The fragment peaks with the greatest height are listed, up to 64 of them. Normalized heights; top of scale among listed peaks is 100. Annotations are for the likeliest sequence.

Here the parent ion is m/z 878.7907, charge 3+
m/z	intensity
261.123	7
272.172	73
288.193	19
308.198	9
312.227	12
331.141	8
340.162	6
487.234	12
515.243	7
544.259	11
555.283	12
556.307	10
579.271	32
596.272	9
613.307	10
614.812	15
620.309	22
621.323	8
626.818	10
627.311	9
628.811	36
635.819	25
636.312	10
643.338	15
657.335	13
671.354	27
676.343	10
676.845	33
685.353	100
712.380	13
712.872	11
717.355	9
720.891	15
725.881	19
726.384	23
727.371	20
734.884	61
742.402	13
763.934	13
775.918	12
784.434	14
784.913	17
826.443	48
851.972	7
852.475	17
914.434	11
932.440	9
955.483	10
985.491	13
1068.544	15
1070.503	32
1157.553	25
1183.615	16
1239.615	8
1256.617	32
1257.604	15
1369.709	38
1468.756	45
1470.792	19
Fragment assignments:
mz,ion
272.17,y(2) +PR
826.44,y(8)
955.48,y(9) +E
1070.50,y(10) +D
1183.62,y(11) +L
851.97,y(16)^2
544.26,b(6)
657.34,b(7) +L
932.44,b(10) +MGS
1239.62,b(13) +PPL
914.43,b(10)-H2O
308.20,int PPL
331.14,int MAQ
Call: AAMAQALMGSPPLVLLDEPTAGLDPR
Match confidence: 90%
Modifications: none
Formula: C115H192N30O36S2
Monoisotopic mass: 2633.3557 Da
Share of listed intensity explained: 22%
Bond coverage: 9 of 25
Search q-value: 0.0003
From protein: ABC transporter, ATP-binding protein (MXAN_3208, Q1D7G4)
Species: Myxococcus xanthus
Precursor neutral mass: 2633.350 Da
Order not fixed by the main ion series: A1-A6, M8-S10, P11-L13, V14-L15, P19-D24, P25-R26
Likely interfering peptide: VKEAQSVNEGDVLVVLG, charge 2, m/z 878.48; its peaks: y(3) 288.19, b(5) 556.31, b(6) 643.34, b(9) 985.49, b(12) 1256.62, b(14) 1468.76

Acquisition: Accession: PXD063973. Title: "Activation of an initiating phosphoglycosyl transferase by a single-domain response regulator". This sample is of Myxococcus xanthus DK 1622 origin. Protease for the digest: trypsin. The measurements used Orbitrap Exploris 480 as the mass spectrometer and HCD for fragmentation.